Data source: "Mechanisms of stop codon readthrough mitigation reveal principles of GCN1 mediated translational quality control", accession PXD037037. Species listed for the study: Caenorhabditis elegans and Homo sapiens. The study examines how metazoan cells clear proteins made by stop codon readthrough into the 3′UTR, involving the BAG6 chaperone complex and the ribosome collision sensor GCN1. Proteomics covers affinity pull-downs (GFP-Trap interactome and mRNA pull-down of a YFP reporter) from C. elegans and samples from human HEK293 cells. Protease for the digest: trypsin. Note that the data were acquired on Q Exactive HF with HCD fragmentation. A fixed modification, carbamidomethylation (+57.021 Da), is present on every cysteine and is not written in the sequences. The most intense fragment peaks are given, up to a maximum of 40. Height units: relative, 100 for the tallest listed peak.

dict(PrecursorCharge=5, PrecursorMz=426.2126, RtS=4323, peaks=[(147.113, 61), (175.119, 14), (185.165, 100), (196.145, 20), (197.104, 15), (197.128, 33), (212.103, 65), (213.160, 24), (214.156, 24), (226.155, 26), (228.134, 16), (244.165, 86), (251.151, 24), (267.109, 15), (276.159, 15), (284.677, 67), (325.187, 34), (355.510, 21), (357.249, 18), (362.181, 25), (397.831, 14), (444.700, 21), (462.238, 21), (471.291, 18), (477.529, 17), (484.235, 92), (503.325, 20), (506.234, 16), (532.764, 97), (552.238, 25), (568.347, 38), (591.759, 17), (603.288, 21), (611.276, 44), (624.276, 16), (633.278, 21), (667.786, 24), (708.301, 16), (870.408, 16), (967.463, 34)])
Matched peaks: 147.113 (y1), 244.165 (y2), 357.249 (y3), 471.291 (y4), 568.347 (y5), 284.677 (y5^2), 228.134 (b2), 226.155 (y2-H2O), 362.181 (b6-NH3^2), 325.187 (int(PNL))
Assignment: VQLHFDAEHEESHPNLPK
Posterior probability: 0.90
Formula: C94H139N27O30
Precursor error: +4.0 ppm
Explained intensity: 30%
Cleavages seen: 6 of 17
Protein match: CHK kinase-like domain-containing protein (C29F7.2, O17621)
Position in protein: 50-67
Protein's organism: Caenorhabditis elegans
Measured neutral mass: 2126.027 Da
Residues whose order the peaks leave open: V1-Q2, L3-H13